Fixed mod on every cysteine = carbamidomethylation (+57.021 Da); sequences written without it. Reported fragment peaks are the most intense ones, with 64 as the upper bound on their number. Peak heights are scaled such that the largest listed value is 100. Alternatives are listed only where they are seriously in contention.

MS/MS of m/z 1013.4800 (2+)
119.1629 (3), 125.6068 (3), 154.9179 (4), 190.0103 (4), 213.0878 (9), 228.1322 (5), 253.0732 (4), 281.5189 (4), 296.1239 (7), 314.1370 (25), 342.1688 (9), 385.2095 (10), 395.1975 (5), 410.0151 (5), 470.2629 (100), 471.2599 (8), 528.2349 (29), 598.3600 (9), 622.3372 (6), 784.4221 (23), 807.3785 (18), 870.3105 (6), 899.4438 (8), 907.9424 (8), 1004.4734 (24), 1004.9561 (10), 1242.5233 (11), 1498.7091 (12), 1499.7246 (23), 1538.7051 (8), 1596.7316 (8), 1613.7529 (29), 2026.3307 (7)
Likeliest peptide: PDTVN(+0.98)GGNSGNLDGEKPPEK (confidence 90%)
Modifications: deamidation on N5; Formula: C83H132N24O35; Error: +8.3 ppm; Share of listed intensity explained: 74%; Observed mass: 2024.945 Da; Order not shown by the fragments: P1-D2, G6-L12, G14-E15, P17-K20
Peaks accounted for:
- y4, 470.2629
- y16, 1613.7529
- b5, 528.2349
- b3, 314.1370
- p-H2O++, 1004.4734
- y7, 784.4221
- y16++, 807.3785
- y15, 1498.7091
- b13, 1242.5233
- p-NH3++, 1004.9561
- y5, 598.3600
- b2, 213.0878
- y8, 899.4438
- y16-NH3, 1596.7316
- b3-H2O, 296.1239
- b4-H2O, 395.1975

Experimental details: This one is from Homo sapiens. Peptides were fragmented with HCD.